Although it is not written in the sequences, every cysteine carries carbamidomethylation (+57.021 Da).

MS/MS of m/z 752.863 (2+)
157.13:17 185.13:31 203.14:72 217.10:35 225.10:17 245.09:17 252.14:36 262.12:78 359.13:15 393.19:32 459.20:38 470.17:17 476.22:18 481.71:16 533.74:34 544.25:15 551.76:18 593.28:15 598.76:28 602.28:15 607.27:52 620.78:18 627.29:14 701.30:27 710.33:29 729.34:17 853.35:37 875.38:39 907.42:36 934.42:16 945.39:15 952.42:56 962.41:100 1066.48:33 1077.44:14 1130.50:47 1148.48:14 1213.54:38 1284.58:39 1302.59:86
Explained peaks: y2 at 203.14, b2 at 262.12, b7 at 875.38, b8 at 962.41, b8²⁺ at 481.71, b10 at 1130.50, b12 at 1302.59, y2-H2O at 185.13, b2-NH3 at 245.09, b3-NH3 at 359.13, b8-NH3 at 945.39, b11-H2O at 1213.54, b11-H2O²⁺ at 607.27, b12-H2O at 1284.58, a8 at 934.42, HS internal at 225.10, HSPA internal at 393.19, AYHS internal at 459.20
Putative peptide: FNNQAYHSPATALA (fairly high)
Explained intensity: 58%
Backbone bonds with an ion: 5 of 13
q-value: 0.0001
Protein match: Phospholipid-transporting ATPase ABCA3 (Abca3, Q8R420)
Neutral mass: 1503.711 Da
Order not fixed by the main ion series: F1-N2, N3-H7, P9-A10, T11-A12, L13-A14

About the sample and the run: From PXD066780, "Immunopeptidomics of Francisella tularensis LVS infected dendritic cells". Undigested sample; no protease applied. Measured on Q Exactive.